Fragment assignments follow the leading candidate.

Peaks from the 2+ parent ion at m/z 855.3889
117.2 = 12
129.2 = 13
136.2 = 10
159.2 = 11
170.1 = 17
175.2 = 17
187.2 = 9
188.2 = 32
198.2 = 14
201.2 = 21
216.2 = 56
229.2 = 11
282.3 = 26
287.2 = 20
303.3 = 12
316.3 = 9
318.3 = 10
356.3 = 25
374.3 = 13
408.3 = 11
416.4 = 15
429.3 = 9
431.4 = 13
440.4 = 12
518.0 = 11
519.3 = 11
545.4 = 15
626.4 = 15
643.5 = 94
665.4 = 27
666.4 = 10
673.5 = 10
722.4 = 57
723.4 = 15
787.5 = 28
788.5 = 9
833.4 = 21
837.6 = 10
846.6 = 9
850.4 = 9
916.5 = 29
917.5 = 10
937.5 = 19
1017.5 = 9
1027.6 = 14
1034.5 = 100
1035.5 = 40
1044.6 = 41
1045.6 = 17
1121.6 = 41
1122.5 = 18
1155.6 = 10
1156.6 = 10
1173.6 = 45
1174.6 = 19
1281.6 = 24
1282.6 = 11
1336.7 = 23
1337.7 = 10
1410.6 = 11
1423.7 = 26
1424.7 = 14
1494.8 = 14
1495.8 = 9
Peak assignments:
| m/z | ion |
|---|---|
| 117.2 | a1 |
| 136.2 | immonium Y |
| 175.2 | y1 |
| 188.2 | a2 |
| 198.2 | b2-H2O |
| 216.2 | b2 |
| 287.2 | b3 |
| 303.3 | y2 |
| 356.3 | b4-H2O |
| 374.3 | b4 |
| 416.4 | y3 |
| 519.3 | b5-H2O |
| 545.4 | y4 |
| 666.4 | b6 |
| 673.5 | y5 |
| 787.5 | y6 |
| 788.5 | y6 M+1 |
| 846.6 | precursor-H2O^2 |
| 916.5 | y7 |
| 917.5 | y7 M+1 |
| 1027.6 | y8-NH3 |
| 1044.6 | y8 |
| 1045.6 | y8 M+1 |
| 1155.6 | y9-H2O |
| 1156.6 | y9-NH3 |
| 1173.6 | y9 |
| 1174.6 | y9 M+1 |
| 1336.7 | y10 |
| 1337.7 | y10 M+1 |
| 1423.7 | y11 |
| 1424.7 | y11 M+1 |
| 1494.8 | y12 |
| 1495.8 | y12 M+1 |
Peptide: [+57.0215]-SAASYEQENQELQR (65%)

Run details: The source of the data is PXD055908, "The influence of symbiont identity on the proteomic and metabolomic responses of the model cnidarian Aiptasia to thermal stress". The biological material was derived from Exaiptasia diaphana. Host fraction separated from symbionts by centrifugation, freeze-dried; proteins from metabolite-extraction pellet by filter-aided prep (SDC, reduction, alkylation, trypsin), C18 desalting; nanoLC C18 gradient, Orbitrap Fusion Lumos DDA top-20 HCD, ion-trap MS2. The sample: material: host tissue fraction (symbionts removed). The peptides come from proteins digested with trypsin. Data were collected with HCD fragmentation on Orbitrap Fusion Lumos. Fragment m/z values are accurate only to about 0.5.